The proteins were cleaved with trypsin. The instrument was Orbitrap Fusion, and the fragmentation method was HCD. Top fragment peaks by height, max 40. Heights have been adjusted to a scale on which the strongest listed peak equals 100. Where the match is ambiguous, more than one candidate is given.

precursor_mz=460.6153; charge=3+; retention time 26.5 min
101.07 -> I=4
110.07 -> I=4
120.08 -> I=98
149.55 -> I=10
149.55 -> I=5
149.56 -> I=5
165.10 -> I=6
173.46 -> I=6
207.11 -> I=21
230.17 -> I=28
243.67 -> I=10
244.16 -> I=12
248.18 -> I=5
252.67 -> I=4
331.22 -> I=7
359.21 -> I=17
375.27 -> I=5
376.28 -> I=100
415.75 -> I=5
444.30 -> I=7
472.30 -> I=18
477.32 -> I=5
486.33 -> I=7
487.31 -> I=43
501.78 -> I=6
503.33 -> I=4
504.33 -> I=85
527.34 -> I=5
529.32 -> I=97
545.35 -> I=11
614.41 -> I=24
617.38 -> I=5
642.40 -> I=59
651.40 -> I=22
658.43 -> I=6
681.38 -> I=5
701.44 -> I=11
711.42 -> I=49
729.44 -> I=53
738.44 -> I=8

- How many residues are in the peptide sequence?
  The peptide has 8 residues.

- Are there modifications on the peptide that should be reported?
  Yes, it bears a TMT 6/10/11-plex tag on the N-terminus and a TMT 6/10/11-plex tag on K8.

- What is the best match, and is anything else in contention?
  #1 [+229.1629]-ELGLSFQK[+229.1629] | confident

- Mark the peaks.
  Imm-Q: 101.07
Imm-F: 120.08
cleaved tag: 230.17
y2-17^2: 244.16
y2^2: 252.67
a1: 331.22
b1: 359.21
y1: 376.28
a2: 444.30
b2: 472.30
y2-18: 486.33
y2-17: 487.31
y2: 504.33
b3: 529.32
a4: 614.41
b4: 642.40
y3: 651.40
a5: 701.44
b5-18: 711.42
b5: 729.44
y4: 738.44